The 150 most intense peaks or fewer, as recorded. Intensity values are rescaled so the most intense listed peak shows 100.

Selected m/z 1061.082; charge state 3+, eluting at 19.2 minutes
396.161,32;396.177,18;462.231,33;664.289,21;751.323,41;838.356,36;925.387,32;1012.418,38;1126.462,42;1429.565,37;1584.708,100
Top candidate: ELSEGSEESSDGQSDSQSSENSSSSSDGGSNK (highly likely)
Chemical formula: C117H185N37O67
Monoisotopic mass: 3180.2206 Da
Bond coverage: 8 of 31
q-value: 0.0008
Protein match: Putative Polycomb group protein ASXL2 (ASXL2, Q76L83)
Taxon: Homo sapiens
Order not shown by the fragments: E1-Q17, S18-E20, S26-D27, G28-K32
Ion assignments:
462.23	y5+
664.29	y7+
751.32	y8+
838.36	y9+
925.39	y10+
1012.42	y11+
1126.46	y12+
1429.57	y15+

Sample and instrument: This sample is of Homo sapiens origin. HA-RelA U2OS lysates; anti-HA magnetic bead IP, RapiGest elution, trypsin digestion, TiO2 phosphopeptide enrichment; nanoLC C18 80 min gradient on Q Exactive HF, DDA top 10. Experimental condition: strain: U2OS; material: cells; genotype: stable HA-RelA expression; treatment: vehicle (DMSO); dose: 0.1% DMSO; time: 120 min; medium: DMEM with 10% FBS; extract: anti-HA RelA immunoprecipitation, TiO2 phosphopeptide enrichment. The protein sample was treated with trypsin for digestion. Mass spectrometer: Q Exactive HF. Fragmentation method: HCD.